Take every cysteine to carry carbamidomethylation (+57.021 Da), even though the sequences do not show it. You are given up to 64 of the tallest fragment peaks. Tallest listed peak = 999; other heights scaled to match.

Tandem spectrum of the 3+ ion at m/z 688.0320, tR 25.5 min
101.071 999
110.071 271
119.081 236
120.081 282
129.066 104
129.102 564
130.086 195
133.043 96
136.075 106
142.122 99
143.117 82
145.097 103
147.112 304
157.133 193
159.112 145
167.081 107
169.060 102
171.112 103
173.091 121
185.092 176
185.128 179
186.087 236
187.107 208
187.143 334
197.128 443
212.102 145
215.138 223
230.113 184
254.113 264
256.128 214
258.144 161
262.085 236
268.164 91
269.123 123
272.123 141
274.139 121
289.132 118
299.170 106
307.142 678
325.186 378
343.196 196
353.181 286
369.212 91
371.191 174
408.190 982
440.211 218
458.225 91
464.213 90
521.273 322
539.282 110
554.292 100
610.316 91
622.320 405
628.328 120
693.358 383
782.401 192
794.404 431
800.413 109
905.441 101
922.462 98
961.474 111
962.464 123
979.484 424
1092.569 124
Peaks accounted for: [(147.11, "y1 +K"), (307.14, "y2 +C"), (408.19, "y3 +T"), (521.27, "y4 +I"), (622.32, "y5 +T"), (693.36, "y6 +A"), (794.40, "y7 +T"), (922.46, "y8 +Q"), (979.48, "y9 +G"), (1092.57, "y10 +L"), (215.14, "b2 +LT"), (343.20, "b3 +Q"), (800.41, "b8"), (129.10, "y1-H2O"), (130.09, "y1-NH3"), (289.13, "y2-H2O"), (905.44, "y8-NH3"), (961.47, "y9-H2O"), (962.46, "y9-NH3"), (197.13, "b2-H2O"), (325.19, "b3-H2O"), (782.40, "b8-H2O"), (187.14, "a2"), (143.12, "VA-CO internal"), (145.10, "TA-CO internal"), (157.13, "AL-CO internal"), (159.11, "SV-CO internal"), (167.08, "PS-H2O internal"), (171.11, "VA internal"), (173.09, "TA internal"), (185.09, "PS internal"), (185.13, "AL internal"), (186.09, "GQ internal"), (187.11, "SV internal"), (212.10, "TQ-H2O internal"), (230.11, "TQ internal"), (254.11, "PSS-H2O internal"), (256.13, "SSV-H2O internal"), (258.14, "SVA internal"), (262.09, "TC internal"), (272.12, "PSS internal"), (274.14, "SSV internal"), (299.17, "LGQ internal"), (371.19, "PSSV internal"), (458.23, "PSSVS internal"), (101.07, "imm(Q)"), (133.04, "imm(C(cam))")]
Interpretation: LTQPSSVSVALGQTATITCK
Match confidence: 99%
Modified residues: only the fixed ones | Precursor error: -1.7 ppm | Bond coverage: 13 of 19

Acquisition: Origin (species): Equus caballus. Sample conditions: material: synovial fluid; extract: ProteoMiner depleted. The digesting enzyme was trypsin. Analysis was carried out on Q Exactive.